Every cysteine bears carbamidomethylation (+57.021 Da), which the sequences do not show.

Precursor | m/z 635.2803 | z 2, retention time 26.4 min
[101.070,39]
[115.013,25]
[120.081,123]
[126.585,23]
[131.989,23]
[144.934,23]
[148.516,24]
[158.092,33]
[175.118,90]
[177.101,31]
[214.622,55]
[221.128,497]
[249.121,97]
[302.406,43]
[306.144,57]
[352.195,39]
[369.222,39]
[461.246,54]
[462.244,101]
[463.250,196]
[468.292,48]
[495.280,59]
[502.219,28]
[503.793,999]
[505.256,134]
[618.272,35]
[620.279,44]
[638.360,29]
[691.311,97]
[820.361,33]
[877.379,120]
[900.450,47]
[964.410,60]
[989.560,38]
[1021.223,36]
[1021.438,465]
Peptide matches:
1) TFGSGEADCGLR [very strong]
Modified residues: only the fixed ones; Mass error: +0.4 ppm; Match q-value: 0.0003; Taxon: Homo sapiens; Observed mass: 1268.546 Da; Residues the ladder does not order: T1-F2, C9-L11
Matched peaks: 120.081 = imm. F, 158.092 = y1-NH3, 175.118 = y1, 221.128 = a2, 249.121 = b2, 306.144 = b3, 502.219 = y10-H2O^2, 505.256 = y4, 620.279 = y5, 691.311 = y6, 820.361 = y7, 877.379 = y8, 964.410 = y9, 1021.438 = y10

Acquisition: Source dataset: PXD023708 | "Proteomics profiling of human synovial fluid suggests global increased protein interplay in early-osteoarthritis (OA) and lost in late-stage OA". The biological source of the sample is Homo sapiens. Proteins were subjected to digestion with trypsin. The fragmentation method was HCD, and the measurements were made on Q Exactive HF-X.